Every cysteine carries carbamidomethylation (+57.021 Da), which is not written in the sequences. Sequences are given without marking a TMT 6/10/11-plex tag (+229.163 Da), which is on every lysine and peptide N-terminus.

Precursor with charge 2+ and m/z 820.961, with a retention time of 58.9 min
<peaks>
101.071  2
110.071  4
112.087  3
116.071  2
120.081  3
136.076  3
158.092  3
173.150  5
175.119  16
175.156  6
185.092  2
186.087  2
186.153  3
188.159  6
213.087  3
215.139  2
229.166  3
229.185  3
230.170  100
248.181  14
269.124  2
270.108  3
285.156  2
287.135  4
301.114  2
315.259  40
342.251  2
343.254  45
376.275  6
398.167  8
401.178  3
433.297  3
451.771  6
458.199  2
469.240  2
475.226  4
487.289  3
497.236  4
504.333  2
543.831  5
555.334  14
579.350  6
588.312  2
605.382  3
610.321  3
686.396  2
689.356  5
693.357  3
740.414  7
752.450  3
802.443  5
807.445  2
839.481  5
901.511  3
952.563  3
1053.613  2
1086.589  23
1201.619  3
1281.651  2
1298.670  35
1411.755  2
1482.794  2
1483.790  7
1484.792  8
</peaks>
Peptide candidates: {"LPDGQVITIGNER": 0.99}
PTMs: only the fixed ones; Matched intensity: 75%; Backbone bonds with an ion: 9 of 12; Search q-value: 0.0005; Precursor neutral mass: 1639.907 Da
Peak identities: immonium Q = 101.071 | immonium R-17 = 112.087 | y1-17 = 158.092 | y1 = 175.119 | internal PD-28 = 185.092 | internal GQ = 186.087 | internal PD = 213.087 | internal IT = 215.139 | cleaved tag = 230.170 | internal PDG = 270.108 | internal GQV = 285.156 | y2-17 = 287.135 | internal DGQ = 301.114 | a1 = 315.259 | b1 = 343.254 | internal PDGQ = 398.167 | y3-17 = 401.178 | y4-17 = 458.199 | y4 = 475.226 | internal PDGQV = 497.236 | b3 = 555.334 | y5 = 588.312 | internal PDGQVI = 610.321 | y6 = 689.356 | b5 = 740.414 | y7 = 802.443 | b6 = 839.481 | y8 = 901.511 | b7 = 952.563 | b8 = 1053.613 | y10 = 1086.589 | y11 = 1201.619 | y12-17 = 1281.651 | y12 = 1298.670

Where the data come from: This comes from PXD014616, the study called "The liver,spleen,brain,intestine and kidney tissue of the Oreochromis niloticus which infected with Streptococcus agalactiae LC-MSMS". The sample originates from Oreochromis niloticus niloticus. The sample: fraction: 10. Proteolysis: trypsin. Instrument: Q Exactive, HCD.